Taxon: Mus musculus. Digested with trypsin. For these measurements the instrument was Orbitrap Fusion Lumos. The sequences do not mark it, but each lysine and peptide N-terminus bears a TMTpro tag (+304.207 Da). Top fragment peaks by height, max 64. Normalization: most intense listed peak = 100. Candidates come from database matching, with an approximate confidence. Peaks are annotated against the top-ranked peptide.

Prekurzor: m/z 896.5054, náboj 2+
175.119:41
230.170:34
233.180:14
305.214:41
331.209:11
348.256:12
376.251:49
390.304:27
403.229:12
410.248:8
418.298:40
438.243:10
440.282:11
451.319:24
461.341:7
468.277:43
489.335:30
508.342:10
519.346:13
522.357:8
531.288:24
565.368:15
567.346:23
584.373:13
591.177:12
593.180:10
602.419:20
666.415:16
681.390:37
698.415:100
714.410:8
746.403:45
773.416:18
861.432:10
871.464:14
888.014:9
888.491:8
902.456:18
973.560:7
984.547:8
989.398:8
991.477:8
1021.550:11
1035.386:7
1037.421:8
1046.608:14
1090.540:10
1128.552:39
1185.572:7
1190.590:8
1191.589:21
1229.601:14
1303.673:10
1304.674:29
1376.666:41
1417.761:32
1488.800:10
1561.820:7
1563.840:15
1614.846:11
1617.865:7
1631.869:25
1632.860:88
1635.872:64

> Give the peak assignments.
* 175.12 = y1
* 403.23 = y3
* 746.40 = y6
* 861.43 = y7
* 1190.59 = y10
* 1303.67 = y11
* 376.25 = b1
* 489.34 = b2
* 602.42 = b3
* 1046.61 = b7
* 348.26 = a1
* 461.34 = a2
* 305.21 = tag ion

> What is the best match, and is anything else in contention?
{"AILTVEDLTEVER": 0.99}

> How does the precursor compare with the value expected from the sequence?
Compared with the calculated m/z (896.5048), the error amounts to +0.7 ppm.